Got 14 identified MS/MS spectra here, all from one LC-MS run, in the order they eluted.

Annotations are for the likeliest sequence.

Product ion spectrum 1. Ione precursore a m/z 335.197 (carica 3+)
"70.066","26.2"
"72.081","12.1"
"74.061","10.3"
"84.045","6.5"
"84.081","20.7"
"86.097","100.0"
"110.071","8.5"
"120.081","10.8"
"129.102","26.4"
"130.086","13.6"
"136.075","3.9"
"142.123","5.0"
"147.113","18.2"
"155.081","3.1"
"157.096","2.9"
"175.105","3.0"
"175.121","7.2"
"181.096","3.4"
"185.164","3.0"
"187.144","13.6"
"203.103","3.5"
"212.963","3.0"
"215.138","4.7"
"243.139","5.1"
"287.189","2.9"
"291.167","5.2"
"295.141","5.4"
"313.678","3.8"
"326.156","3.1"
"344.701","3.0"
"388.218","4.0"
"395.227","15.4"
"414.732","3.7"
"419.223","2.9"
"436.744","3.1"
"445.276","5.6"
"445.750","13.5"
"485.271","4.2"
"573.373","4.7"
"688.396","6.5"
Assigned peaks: 147.113 is y1+, 74.061 is y1++, 445.276 is y4+, 573.373 is y5+, 287.189 is y5++, 688.396 is y6+, 344.701 is y6++, 395.227 is y7++, 445.750 is y8++, 215.138 is b2+, 129.102 is y1-H2O+, 130.086 is y1-NH3+, 436.744 is y8-H2O++, 187.144 is a2+, 203.103 is int TT, 84.081 is immonium K-NH3, 86.097 is immonium L/I
Candidates: {"LTTDKANIK": 0.99}
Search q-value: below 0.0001
Taxon: Bos taurus

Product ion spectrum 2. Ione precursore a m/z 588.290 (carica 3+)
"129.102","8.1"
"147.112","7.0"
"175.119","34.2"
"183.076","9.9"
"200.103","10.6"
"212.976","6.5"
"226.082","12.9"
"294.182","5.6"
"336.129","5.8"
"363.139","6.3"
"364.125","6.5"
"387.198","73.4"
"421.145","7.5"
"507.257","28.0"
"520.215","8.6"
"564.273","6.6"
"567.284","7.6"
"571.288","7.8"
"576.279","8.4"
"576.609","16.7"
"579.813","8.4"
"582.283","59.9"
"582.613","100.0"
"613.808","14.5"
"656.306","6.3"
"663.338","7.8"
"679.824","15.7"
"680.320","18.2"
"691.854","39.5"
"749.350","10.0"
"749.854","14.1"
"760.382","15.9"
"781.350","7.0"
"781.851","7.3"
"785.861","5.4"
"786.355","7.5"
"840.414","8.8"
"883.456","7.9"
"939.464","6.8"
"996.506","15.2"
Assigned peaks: 175.119 is y1+, 387.198 is y3+, 564.273 is y10++, 613.808 is y11++, 663.338 is y12++, 691.854 is y13++, 760.382 is y14++, 507.257 is y14+++, 226.082 is b2-H2O+, 363.139 is b3-H2O+, 364.125 is b3-NH3+, 421.145 is b4-NH3+, 520.215 is b5-NH3+, 679.824 is b13-H2O++, 680.320 is b13-NH3++, 785.861 is b15-H2O++, 786.355 is b15-NH3++, 582.283 is precursor-H2O+++, 582.613 is precursor-NH3+++
Candidates: {"QDHGVVVSGPREDPDR": 0.90}
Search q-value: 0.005
Taxon: Bos taurus

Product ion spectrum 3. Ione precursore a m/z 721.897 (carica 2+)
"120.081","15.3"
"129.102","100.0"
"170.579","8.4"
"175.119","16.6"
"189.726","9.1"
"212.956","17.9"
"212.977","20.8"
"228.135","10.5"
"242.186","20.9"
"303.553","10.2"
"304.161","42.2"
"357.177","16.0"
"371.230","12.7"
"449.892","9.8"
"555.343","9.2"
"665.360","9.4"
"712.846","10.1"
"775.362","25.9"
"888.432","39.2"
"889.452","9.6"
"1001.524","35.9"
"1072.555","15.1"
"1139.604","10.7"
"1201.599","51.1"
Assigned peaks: 175.119 is y1+, 304.161 is y2+, 775.362 is y6+, 888.432 is y7+, 1001.524 is y8+, 1072.555 is y9+, 1201.599 is y10+, 665.360 is y11++, 242.186 is b2+, 371.230 is b3+, 555.343 is b5+, 228.135 is int QV, 357.177 is int QVE
Candidates: {"LKEALLQVEDER": 0.99}
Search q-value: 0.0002
Taxon: Bos taurus

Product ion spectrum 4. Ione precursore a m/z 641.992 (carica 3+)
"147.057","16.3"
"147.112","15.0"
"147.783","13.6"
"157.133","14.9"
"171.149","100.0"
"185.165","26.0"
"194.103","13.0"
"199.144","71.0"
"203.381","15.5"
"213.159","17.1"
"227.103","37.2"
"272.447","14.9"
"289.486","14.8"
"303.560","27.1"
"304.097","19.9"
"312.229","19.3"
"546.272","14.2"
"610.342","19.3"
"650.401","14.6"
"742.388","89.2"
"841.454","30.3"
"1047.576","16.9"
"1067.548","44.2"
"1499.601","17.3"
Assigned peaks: 147.112 is y1+, 546.272 is y4+, 742.388 is y6+, 841.454 is y7+, 1067.548 is y9+, 199.144 is b2+, 312.229 is b3+, 171.149 is a2+, 185.165 is int VI-CO, 213.159 is int VI, 227.103 is int PE, 304.097 is int C[+71.0371]E
Candidates: {"VVIAC[+71.0371]EGNPEVPVHFDK": 0.90}
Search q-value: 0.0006
Taxon: Bos taurus

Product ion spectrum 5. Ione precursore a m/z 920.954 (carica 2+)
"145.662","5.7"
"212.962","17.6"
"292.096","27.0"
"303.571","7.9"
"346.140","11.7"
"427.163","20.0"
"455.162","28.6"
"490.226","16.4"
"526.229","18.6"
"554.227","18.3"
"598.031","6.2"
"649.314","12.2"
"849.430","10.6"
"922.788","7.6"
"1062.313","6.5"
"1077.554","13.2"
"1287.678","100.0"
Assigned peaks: 649.314 is y6+, 849.430 is y8+, 1287.678 is y12+, 292.096 is b3+, 455.162 is b4+, 554.227 is b5+, 490.226 is b5-CH4SO+, 427.163 is a4+, 526.229 is a5+
Candidates: {"SGM[+15.9949]YVPIEVTVSTQEGK": 0.90}
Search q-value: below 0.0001
Taxon: Bos taurus

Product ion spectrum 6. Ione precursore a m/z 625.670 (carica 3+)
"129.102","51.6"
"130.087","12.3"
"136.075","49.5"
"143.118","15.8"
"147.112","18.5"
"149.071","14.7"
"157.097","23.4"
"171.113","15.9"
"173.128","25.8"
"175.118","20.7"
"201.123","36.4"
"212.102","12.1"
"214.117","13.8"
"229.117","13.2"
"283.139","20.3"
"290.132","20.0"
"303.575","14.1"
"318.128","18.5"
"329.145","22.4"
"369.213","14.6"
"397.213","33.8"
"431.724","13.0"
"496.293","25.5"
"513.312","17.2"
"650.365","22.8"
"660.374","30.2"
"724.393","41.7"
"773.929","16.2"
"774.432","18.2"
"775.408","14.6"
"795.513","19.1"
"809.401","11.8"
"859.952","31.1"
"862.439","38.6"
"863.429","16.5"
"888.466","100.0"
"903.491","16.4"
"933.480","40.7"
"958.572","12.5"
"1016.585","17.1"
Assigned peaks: 175.118 is y1+, 660.374 is y5+, 775.408 is y6+, 903.491 is y7+, 1016.585 is y8+, 724.393 is y12++, 773.929 is y13++, 859.952 is y15++, 888.466 is y16++, 157.097 is b2+, 214.117 is b3+, 329.145 is b4+, 129.102 is a2+, 173.128 is int VT-CO, 201.123 is int VT, 774.432 is y13++ M+1
Candidates: {"VGGDVTSDKLKDWLVSR": 0.99}
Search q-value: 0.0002
Taxon: Bos taurus

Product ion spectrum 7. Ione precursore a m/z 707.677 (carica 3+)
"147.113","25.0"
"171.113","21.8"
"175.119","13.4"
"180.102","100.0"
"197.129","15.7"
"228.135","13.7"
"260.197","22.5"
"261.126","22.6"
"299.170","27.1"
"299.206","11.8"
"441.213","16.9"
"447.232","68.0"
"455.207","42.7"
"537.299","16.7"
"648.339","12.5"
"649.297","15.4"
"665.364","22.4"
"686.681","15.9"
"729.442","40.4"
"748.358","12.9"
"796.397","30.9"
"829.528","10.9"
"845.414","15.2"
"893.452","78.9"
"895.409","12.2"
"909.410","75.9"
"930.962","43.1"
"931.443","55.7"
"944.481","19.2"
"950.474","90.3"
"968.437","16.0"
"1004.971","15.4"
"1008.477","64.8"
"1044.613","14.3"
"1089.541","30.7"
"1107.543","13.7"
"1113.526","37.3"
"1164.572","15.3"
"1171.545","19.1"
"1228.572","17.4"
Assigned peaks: 147.113 is y1+, 260.197 is y2+, 537.299 is y4+, 665.364 is y5+, 796.397 is y6+, 893.452 is y7+, 447.232 is y7++, 950.474 is y8+, 1113.526 is y9+, 930.962 is y15++, 261.126 is b2+, 909.410 is b7+, 455.207 is b7++, 1008.477 is b8+, 1171.545 is b9+, 1228.572 is b10+, 648.339 is y5-NH3+, 197.129 is b2-CH4SO+, 845.414 is b7-CH4SO+, 944.481 is b8-CH4SO+, 1107.543 is b9-CH4SO+, 1164.572 is b10-CH4SO+
Candidates: {"LM[+15.9949]FDRTEVYGPMQNYLK": 0.99}
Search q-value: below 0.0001
Taxon: Bos taurus

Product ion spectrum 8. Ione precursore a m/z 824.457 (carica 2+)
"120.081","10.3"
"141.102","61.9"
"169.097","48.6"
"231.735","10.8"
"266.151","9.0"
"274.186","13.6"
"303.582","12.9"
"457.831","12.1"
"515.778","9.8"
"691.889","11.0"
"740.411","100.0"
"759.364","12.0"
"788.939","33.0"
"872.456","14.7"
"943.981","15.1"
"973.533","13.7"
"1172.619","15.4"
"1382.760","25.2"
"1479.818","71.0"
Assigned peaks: 274.186 is y2+, 973.533 is y8+, 1172.619 is y10+, 1382.760 is y12+, 691.889 is y12++, 1479.818 is y13+, 740.411 is y13++, 788.939 is y14++, 169.097 is b2+, 266.151 is b3+, 141.102 is a2+
Candidates: {"APPPIAQSLLEQEVR": 0.90}
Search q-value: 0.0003
Taxon: Bos taurus

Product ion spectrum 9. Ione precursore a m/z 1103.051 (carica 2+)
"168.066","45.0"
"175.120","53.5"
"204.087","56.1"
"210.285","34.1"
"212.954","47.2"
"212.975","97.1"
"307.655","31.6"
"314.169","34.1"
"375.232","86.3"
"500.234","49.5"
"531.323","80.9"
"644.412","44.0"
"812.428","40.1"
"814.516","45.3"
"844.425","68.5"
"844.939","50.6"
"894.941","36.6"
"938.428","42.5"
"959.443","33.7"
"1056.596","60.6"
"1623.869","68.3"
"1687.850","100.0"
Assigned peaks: 175.120 is y1+, 375.232 is y3+, 531.323 is y5+, 644.412 is y6+, 814.516 is y8+, 1056.596 is y11+, 1687.850 is y16+, 844.425 is y16++, 894.941 is y17++, 812.428 is y16-CH4SO++, 500.234 is b5-H2O+
Candidates: {"ETSVTPSNM[+15.9949]WGGQGLLGVSIR": 0.90}
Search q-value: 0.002
Taxon: Bos taurus

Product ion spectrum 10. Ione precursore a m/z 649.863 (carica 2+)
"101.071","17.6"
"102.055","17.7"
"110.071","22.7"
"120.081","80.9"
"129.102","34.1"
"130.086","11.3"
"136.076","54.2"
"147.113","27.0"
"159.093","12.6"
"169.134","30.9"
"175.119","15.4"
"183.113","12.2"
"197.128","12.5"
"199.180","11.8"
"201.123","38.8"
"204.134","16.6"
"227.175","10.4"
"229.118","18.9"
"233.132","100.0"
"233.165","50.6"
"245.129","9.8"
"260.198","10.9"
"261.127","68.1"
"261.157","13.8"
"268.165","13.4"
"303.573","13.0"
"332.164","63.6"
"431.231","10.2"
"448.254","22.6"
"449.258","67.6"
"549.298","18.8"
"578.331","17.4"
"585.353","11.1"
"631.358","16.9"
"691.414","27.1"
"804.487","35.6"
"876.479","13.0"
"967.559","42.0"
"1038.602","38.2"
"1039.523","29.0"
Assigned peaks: 147.113 is y1+, 260.198 is y2+, 578.331 is y5+, 691.414 is y6+, 967.559 is y8+, 1038.602 is y9+, 261.127 is b2+, 332.164 is b3+, 1039.523 is b9+, 129.102 is y1-H2O+, 130.086 is y1-NH3+, 197.128 is b2-CH4SO+, 268.165 is b3-CH4SO+, 431.231 is b4-CH4SO+, 233.132 is a2+, 199.180 is int LI-CO, 227.175 is int LI, 120.081 is immonium F, 136.076 is immonium Y
Candidates: {"M[+15.9949]LAYLINGFIK": 0.99}
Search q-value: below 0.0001
Taxon: Bos taurus

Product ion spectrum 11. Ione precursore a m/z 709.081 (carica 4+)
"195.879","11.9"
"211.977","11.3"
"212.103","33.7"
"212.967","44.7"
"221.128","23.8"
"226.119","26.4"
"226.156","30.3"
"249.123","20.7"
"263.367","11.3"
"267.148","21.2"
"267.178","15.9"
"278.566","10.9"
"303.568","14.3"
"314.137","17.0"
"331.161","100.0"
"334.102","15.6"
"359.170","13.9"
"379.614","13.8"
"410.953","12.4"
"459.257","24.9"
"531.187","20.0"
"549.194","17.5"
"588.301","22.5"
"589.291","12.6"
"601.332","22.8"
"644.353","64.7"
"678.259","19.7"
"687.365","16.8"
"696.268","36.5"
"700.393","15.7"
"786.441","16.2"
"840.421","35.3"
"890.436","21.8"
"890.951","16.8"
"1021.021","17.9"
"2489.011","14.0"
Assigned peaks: 331.161 is y3+, 459.257 is y4+, 588.301 is y5+, 687.365 is y6+, 786.441 is y7+, 644.353 is y11++, 890.436 is y15++, 334.102 is b3+, 549.194 is b5+, 696.268 is b6+, 314.137 is y3-NH3+, 221.128 is y4-H2O++, 531.187 is b5-H2O+, 678.259 is b6-H2O+, 212.103 is int PN, 226.119 is int PQ, 226.156 is int PK, 249.123 is int TF, 359.170 is int FPN, 601.332 is int PKFEV
Candidates: {"ADM[+15.9949]NTFPNFTFEDPKFEVVEKPQS": 0.90}
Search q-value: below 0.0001
Taxon: Bos taurus

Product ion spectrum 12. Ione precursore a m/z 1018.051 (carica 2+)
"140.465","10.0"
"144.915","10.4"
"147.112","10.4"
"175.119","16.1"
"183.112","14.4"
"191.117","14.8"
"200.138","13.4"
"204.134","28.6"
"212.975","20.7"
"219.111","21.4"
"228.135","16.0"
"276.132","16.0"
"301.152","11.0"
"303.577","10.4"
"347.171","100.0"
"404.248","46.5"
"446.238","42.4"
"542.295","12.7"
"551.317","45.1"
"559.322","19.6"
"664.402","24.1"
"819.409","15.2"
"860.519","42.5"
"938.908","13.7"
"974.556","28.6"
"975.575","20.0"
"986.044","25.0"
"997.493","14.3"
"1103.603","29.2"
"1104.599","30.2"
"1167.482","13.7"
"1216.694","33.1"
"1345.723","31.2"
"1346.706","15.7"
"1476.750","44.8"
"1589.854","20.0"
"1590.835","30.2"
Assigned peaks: 147.112 is y1+, 204.134 is y2+, 404.248 is y4+, 551.317 is y5+, 664.402 is y6+, 860.519 is y8+, 974.556 is y9+, 1103.603 is y10+, 1216.694 is y11+, 1345.723 is y12+, 1476.750 is y13+, 1589.854 is y14+, 219.111 is b2+, 347.171 is b3+, 446.238 is b4+, 559.322 is b5+, 819.409 is b7+, 542.295 is b5-NH3+, 191.117 is a2+, 200.138 is int QV-CO, 228.135 is int QV, 276.132 is int FQ, 1104.599 is y10+ M+1
Candidates: {"AFQVLMELENPVLFSLGK": 0.99}
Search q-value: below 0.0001
Taxon: Bos taurus

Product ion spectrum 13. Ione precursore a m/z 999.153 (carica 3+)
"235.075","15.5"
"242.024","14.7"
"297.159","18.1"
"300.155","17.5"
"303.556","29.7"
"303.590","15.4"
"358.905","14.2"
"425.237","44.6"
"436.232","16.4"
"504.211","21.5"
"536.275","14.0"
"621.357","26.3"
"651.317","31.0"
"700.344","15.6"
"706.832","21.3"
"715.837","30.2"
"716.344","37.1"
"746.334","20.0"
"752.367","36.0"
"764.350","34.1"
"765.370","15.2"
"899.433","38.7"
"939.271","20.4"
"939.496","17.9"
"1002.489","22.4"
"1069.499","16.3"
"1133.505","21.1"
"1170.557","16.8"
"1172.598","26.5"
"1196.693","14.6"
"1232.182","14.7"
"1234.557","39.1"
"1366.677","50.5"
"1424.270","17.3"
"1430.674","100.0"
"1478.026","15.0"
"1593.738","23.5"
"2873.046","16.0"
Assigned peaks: 436.232 is y3+, 651.317 is y6+, 752.367 is y7+, 899.433 is y8+, 1133.505 is y10+, 1234.557 is y11+, 1430.674 is y13+, 715.837 is y13++, 1593.738 is y14+, 235.075 is b2+, 764.350 is b7+, 1366.677 is y13-CH4SO+, 706.832 is y13-H2O++, 504.211 is b5-H2O+, 746.334 is b7-H2O+, 1170.557 is b11-H2O+, 425.237 is int PVLD, 716.344 is y13++ M+1
Candidates: {"SM[+15.9949]TSVLEPVLDLTYPVTSM[+15.9949]FTGSAFNR": 0.90}
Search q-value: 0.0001
Taxon: Bos taurus

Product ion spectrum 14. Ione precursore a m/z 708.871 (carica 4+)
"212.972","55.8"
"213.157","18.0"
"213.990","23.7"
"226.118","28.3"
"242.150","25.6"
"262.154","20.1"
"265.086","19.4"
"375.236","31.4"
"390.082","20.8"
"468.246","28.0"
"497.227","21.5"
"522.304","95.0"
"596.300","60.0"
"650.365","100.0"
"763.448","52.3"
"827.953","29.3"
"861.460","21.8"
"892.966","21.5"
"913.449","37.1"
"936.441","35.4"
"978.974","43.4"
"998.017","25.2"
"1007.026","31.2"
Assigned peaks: 262.154 is y2+, 375.236 is y3+, 522.304 is y4+, 650.365 is y5+, 763.448 is y6+, 827.953 is y13++, 468.246 is b5+, 596.300 is b6+, 936.441 is b9+, 913.449 is b16++, 978.974 is b17++, 998.017 is y16-NH3++, 226.118 is int QP, 242.150 is int QI
Candidates: {"VPVGDQPQDIEYQIKDMILQFISR": 0.90}
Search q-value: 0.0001
Taxon: Bos taurus

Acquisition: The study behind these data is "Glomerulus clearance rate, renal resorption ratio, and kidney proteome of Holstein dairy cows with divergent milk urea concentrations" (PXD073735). In terms of species, the sample is from Bos taurus. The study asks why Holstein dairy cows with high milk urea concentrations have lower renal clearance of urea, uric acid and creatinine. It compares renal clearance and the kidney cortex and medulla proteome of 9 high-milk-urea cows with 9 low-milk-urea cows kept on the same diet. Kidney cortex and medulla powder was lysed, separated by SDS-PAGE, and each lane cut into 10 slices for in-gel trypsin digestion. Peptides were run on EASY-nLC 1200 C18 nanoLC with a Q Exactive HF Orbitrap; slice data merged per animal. Proteolytic enzyme: trypsin. For these measurements the instrument was Q Exactive HF.